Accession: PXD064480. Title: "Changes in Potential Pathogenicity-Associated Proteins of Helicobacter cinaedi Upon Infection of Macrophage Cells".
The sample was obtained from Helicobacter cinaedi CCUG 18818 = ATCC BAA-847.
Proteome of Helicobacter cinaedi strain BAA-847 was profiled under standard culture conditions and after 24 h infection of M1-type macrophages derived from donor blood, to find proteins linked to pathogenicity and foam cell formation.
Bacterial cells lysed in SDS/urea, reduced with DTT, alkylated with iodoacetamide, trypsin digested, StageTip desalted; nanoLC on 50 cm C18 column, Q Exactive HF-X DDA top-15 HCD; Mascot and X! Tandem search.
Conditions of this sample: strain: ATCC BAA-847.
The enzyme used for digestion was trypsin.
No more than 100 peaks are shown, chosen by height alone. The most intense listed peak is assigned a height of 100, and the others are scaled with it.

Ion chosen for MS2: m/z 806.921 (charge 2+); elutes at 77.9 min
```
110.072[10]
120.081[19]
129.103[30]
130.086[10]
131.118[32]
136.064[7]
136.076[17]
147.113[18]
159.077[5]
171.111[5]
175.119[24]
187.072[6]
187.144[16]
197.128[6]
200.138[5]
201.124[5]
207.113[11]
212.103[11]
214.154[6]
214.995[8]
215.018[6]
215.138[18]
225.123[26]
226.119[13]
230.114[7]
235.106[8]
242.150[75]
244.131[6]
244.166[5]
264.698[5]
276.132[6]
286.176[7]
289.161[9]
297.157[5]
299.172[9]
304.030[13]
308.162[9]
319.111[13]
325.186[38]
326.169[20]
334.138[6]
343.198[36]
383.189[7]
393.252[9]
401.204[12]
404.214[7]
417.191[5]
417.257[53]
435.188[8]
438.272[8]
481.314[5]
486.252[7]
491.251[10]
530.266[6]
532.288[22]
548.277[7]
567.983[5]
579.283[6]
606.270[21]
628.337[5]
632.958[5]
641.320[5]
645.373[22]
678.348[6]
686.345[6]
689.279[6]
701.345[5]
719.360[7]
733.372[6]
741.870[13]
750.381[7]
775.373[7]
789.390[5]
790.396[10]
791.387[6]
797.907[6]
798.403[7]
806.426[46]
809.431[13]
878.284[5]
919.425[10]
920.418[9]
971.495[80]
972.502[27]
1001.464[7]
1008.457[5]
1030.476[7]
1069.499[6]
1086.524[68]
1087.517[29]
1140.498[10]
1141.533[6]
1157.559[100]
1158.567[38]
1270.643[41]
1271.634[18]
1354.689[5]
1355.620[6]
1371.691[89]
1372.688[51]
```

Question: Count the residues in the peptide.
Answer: 13 residues.

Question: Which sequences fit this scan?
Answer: LQTLADYYIDKNR
Probability: 0.99
Competing matches: nothing close

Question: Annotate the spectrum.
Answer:
| m/z | ion |
|---|---|
| 136.076 | imm Y |
| 159.077 | internal AD-CO |
| 175.119 | y1 |
| 187.072 | internal AD |
| 187.144 | internal TL-CO |
| 197.128 | internal TL-H2O |
| 212.103 | internal QT-H2O |
| 214.154 | a2 |
| 215.138 | internal TL |
| 225.123 | b2-NH3 |
| 230.114 | internal QT |
| 242.150 | b2 |
| 244.131 | internal DK |
| 286.176 | internal TLA |
| 289.161 | y2 |
| 325.186 | b3-H2O |
| 326.169 | b3-NH3 |
| 343.198 | b3 |
| 401.204 | internal TLAD |
| 417.257 | y3 |
| 438.272 | b4-H2O |
| 486.252 | y7²⁺ |
| 532.288 | y4 |
| 579.283 | y9²⁺ |
| 628.337 | y5-NH3 |
| 645.373 | y5 |
| 686.345 | y11²⁺ |
| 741.870 | y12-NH3²⁺ |
| 750.381 | y12²⁺ |
| 798.403 | p-NH3²⁺ |
| 971.495 | y7 |
| 972.502 | y7+i |
| 1069.499 | y8-NH3 |
| 1086.524 | y8 |
| 1157.559 | y9 |
| 1158.567 | y9+i |
| 1270.643 | y10 |
| 1371.691 | y11 |
| 1372.688 | y11+i |

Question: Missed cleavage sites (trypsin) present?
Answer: 1 (after K11).

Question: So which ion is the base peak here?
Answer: m/z 1157.559 corresponds to y9, i.e. the last 9 residues (ADYYIDKNR), charge 1+.

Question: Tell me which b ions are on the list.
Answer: b2 and b3.

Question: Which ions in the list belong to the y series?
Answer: y1, y2, y3, y4, y5, y7, y8, y9, y10, y11 and y12.